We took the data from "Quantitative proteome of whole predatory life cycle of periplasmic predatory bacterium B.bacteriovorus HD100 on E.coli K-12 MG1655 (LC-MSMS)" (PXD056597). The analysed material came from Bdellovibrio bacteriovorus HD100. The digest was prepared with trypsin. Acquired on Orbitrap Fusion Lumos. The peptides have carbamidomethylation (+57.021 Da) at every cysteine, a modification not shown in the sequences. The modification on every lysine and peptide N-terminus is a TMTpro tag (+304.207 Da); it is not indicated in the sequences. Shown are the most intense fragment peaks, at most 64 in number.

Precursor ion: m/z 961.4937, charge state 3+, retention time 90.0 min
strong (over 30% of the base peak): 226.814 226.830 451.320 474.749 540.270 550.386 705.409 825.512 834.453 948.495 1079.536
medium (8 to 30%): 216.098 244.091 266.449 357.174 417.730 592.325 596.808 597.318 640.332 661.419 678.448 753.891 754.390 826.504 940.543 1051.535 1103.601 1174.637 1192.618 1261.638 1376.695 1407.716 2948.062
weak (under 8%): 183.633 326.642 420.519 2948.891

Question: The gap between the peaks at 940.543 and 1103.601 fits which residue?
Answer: The two peaks differ by 163.058; this matches tyrosine (Y), residue mass 163.063.

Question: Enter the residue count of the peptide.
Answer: A total of 20 residues.

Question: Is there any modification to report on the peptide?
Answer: No reportable modification.

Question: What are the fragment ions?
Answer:
451.320,y1
550.386,y2
678.448,y3
825.512,y4
940.543,y5
1103.601,y6
1174.637,y7
1376.695,y9
592.325,b3
705.409,b4
834.453,b5
948.495,b6
1079.536,b7
1192.618,b8
1407.716,b10
661.419,y3-NH3
1261.638,b9-H2O
1051.535,a7
216.098,int(SQ)
244.091,int(EN)
357.174,int(LEN)

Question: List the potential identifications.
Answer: TGELENMLSQVSDAYDFQVK (confidence 0.99)

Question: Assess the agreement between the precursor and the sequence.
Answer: The m/z calculates to 961.4961, so the error is -2.5 ppm.

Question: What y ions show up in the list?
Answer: y1, y2, y3, y4, y5, y6, y7 and y9.

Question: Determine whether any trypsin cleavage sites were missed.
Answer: Zero.